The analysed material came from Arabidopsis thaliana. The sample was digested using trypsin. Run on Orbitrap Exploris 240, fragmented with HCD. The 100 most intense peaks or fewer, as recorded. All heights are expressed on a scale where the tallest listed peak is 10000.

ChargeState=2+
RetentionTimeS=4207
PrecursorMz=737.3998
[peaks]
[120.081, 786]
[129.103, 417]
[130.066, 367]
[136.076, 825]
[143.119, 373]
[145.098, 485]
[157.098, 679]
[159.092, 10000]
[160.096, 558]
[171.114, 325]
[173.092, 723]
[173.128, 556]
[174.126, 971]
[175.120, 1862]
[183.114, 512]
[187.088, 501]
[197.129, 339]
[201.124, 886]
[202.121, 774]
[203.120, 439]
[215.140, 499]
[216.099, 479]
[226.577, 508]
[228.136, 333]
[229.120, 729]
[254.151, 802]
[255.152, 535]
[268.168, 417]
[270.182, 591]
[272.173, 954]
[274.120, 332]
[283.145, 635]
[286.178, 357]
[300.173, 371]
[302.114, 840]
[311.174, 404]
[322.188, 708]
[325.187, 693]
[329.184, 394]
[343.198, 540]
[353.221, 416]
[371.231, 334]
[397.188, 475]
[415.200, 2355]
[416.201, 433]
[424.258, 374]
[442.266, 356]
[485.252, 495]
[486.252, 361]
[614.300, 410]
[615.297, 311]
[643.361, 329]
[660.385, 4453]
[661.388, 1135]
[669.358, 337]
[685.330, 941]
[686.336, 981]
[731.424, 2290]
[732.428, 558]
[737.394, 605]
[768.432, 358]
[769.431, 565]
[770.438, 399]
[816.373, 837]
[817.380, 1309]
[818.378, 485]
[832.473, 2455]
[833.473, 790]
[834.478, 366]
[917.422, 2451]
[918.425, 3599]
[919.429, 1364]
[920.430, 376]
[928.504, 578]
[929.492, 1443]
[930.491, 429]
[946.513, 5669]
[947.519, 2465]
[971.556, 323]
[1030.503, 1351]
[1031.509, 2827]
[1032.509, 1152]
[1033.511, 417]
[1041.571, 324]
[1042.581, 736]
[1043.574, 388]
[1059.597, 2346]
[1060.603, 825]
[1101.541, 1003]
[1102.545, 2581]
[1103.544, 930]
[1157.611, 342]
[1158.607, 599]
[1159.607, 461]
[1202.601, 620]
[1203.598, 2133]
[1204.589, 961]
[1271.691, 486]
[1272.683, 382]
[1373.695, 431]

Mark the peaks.
imm(W) at 159.092, y8+ at 946.513, y5+ at 660.385, y8+ M+1 at 947.519, y7+ at 832.473, b3+ at 415.200, y9+ at 1059.597, y6+ at 731.424, y1+ at 175.120, y8-NH3+ at 929.492, y5+ M+1 at 661.388, a2+ at 201.124, internal DW at 302.114, y9+ M+1 at 1060.603, y7+ M+1 at 833.473, imm(F) at 120.081, y9-NH3+ at 1042.581, b2+ at 229.120, internal TA at 173.092, y2+ at 322.188, parent++ at 737.394, y8-H2O+ at 928.504, y6+ M+1 at 732.428, imm(W) M+1 at 160.096, internal TA-CO at 145.098, internal NT at 216.099, b3-H2O+ at 397.188, b3+ M+1 at 416.201, y8-NH3+ M+1 at 930.491, internal LNT-H2O at 311.174, internal LNT at 329.184, internal WL at 300.173, y7+ M+2 at 834.478, internal LN at 228.136, internal DW-CO at 274.120, y5-NH3+ at 643.361

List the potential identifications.
LDWLNTAPLQFR
Chance of being right: 99%

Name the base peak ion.
Peak at m/z 159.092, assigned imm(W): the immonium ion of tryptophan.